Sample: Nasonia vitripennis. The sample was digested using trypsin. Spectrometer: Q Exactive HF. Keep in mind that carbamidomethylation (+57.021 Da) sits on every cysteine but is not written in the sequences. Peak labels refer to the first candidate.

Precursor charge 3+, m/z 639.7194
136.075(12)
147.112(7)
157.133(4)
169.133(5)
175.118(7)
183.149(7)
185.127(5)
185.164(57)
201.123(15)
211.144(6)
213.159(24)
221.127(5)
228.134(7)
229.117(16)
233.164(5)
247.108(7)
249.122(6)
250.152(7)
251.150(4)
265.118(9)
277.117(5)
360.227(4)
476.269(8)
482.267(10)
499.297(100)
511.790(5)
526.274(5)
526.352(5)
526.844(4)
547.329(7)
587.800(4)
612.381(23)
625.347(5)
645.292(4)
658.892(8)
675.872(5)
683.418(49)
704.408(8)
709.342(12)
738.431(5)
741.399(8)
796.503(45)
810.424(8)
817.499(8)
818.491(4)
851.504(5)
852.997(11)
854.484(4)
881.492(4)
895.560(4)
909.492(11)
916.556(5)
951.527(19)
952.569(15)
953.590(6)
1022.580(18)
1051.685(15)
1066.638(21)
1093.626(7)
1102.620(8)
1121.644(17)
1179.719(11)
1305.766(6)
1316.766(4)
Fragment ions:
m/z 157.133: LA-CO internal
m/z 175.118: y1
m/z 183.149: IP-CO internal
m/z 185.127: LA internal
m/z 185.164: a2
m/z 211.144: IP internal
m/z 213.159: b2
m/z 228.134: LN internal
m/z 250.152: y4++
m/z 251.150: HL internal
m/z 360.227: b3
m/z 482.267: y4-NH3
m/z 499.297: y4
m/z 511.790: b9++
m/z 526.274: FLQH internal
m/z 612.381: y5
m/z 658.892: y12++
m/z 683.418: y6
m/z 738.431: b6
m/z 796.503: y7
m/z 851.504: b7
m/z 852.997: y15++
m/z 1022.580: b9
m/z 1066.638: y10
m/z 1121.644: b10
m/z 1179.719: y11
m/z 1305.766: b12
m/z 1316.766: y12
Potential peptides:
1. LVFLQHLNGVLAIPNIR, 99%
Mods: none | Molecular formula: C90H149N25O21 | Theoretical neutral mass: 1916.1360 Da | Explained intensity: 63% | Bonds covered: 11 of 16 | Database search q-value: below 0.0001 | From protein: Prolyl endopeptidase (A0A7M7LLY6) | Neutral mass: 1916.136 Da | Stretches of unproven order: L1-V2, L4-Q5, N8-G9, P14-I16